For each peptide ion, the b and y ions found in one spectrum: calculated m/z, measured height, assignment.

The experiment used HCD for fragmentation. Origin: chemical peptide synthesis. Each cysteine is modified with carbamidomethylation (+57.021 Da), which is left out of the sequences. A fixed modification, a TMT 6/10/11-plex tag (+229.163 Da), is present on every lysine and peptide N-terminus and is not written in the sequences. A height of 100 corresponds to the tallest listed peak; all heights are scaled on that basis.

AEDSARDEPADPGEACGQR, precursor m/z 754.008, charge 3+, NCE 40
175.119, 11 "y1"
301.207, 3 "b1"
360.199, 2 "y3"
437.695, 1 "y8++"
487.741, 13 "b7++"
520.230, 3 "y4"
545.277, 17 "b3"
552.262, 11 "b8++"
591.267, 10 "y5"
600.788, 2 "b9++"
632.309, 6 "b4"
636.307, 4 "b10++"
693.820, 52 "b11++"
703.346, 5 "b5"
770.857, 3 "b13++"
777.331, 4 "y7"
835.379, 5 "b14++"
858.374, 6 "y16++"
870.897, 1 "b15++"
874.384, 100 "y8"
989.411, 2 "y9"
1043.453, 2 "b18++"
1060.448, 2 "y10"
1157.500, 10 "y11"
1386.633, 2 "b11"

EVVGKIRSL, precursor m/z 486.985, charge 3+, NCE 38
132.102, 12 "y1"
219.134, 18 "y2"
359.213, 29 "b1"
451.803, 6 "y6++"
458.281, 41 "b2"
486.318, 100 "b5++"
501.337, 12 "y7++"
542.860, 35 "b6++"
550.871, 29 "y8++"
557.350, 12 "b3"

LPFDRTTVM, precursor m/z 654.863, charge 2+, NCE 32
150.058, 2 "y1"
249.127, 3 "y2"
343.254, 65 "b1"
429.755, 8 "b5++"
480.279, 2 "b6++"
483.739, 2 "y8++"
530.803, 7 "b7++"
580.337, 13 "b8++"
587.375, 4 "b3"
607.323, 23 "y5"
702.402, 19 "b4"
722.350, 2 "y6"
869.419, 3 "y7"
966.471, 100 "y8"
1060.599, 1 "b7"

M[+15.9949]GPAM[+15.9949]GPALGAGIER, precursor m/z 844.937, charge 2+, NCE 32
175.119, 100 "y1"
377.206, 67 "b1"
434.227, 17 "b2"
602.326, 50 "y6"
883.500, 33 "y9"
940.521, 67 "y10"
1087.556, 17 "y11"
1255.646, 17 "y13"
1312.668, 50 "y14"

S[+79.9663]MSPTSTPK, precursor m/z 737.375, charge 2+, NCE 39
376.276, 16 "y1"
397.169, 13 "b1"
473.328, 100 "y2"
574.376, 10 "y3"
615.241, 2 "b3"
661.408, 10 "y4"
762.456, 4 "y5"
859.509, 15 "y6"
946.541, 5 "y7"
1077.581, 2 "y8"

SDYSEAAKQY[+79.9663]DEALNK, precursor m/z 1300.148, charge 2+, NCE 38
317.202, 17 "b1"
376.276, 77 "y1"
432.229, 100 "b2"
490.319, 71 "y2"
595.292, 21 "b3"
603.403, 33 "y3"
655.853, 6 "b8++"
674.440, 43 "y4"
682.325, 19 "b4"
803.482, 74 "y5"
811.367, 49 "b5"
823.931, 11 "y9++"
859.450, 16 "y10++"
882.404, 36 "b6"
894.969, 17 "y11++"
898.911, 13 "b11++"
918.509, 12 "y6"
953.441, 24 "b7"
963.432, 12 "b12++"
998.951, 10 "b13++"
1003.006, 11 "y13++"
1055.493, 7 "b14++"
1084.537, 14 "y14++"
1112.514, 5 "b15++"
1161.539, 11 "y7"
1310.699, 28 "b8"
1438.758, 17 "b9"
1717.893, 12 "y10"
1796.814, 15 "b11"

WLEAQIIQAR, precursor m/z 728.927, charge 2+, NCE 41
175.119, 78 "y1"
246.156, 17 "y2"
374.215, 17 "y3"
416.250, 69 "b1"
487.299, 16 "y4"
529.334, 42 "b2"
600.383, 10 "y5"
658.376, 88 "b3"
728.441, 15 "y6"
729.413, 75 "b4"
799.478, 44 "y7"
857.472, 100 "b5"
928.521, 26 "y8"
970.556, 26 "b6"
1041.605, 37 "y9"
1083.640, 5 "b7"
1211.699, 2 "b8"

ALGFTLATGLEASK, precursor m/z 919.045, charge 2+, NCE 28
301.207, 56 "b1"
376.276, 37 "y1"
414.291, 56 "b2"
463.308, 40 "y2"
471.313, 33 "b3"
534.345, 65 "y3"
618.381, 53 "b4"
663.387, 33 "y4"
719.429, 42 "b5"
768.945, 10 "y13++"
776.472, 14 "y5"
832.513, 63 "b6"
833.493, 83 "y6"
903.550, 78 "b7"
934.541, 79 "y7"
1004.598, 52 "b8"
1005.578, 100 "y8"
1061.619, 15 "b9"
1118.662, 30 "y9"
1174.703, 19 "b10"
1219.710, 38 "y10"
1303.746, 34 "b11"
1366.778, 15 "y11"
1374.783, 16 "b12"
1423.799, 43 "y12"
1461.815, 10 "b13"
1536.883, 20 "y13"

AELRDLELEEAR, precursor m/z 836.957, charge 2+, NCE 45
175.119, 100 "y1"
246.156, 95 "y2"
301.207, 30 "b1"
375.199, 17 "y3"
430.250, 51 "b2"
504.241, 5 "y4"
528.798, 14 "b7++"
543.334, 19 "b3"
585.340, 5 "b8++"
617.325, 17 "y5"
649.861, 6 "b9++"
699.435, 7 "b4"
714.383, 6 "b10++"
746.368, 5 "y6"
814.462, 10 "b5"
859.452, 27 "y7"
927.546, 4 "b6"
974.479, 9 "y8"
1056.589, 9 "b7"
1298.715, 4 "b9"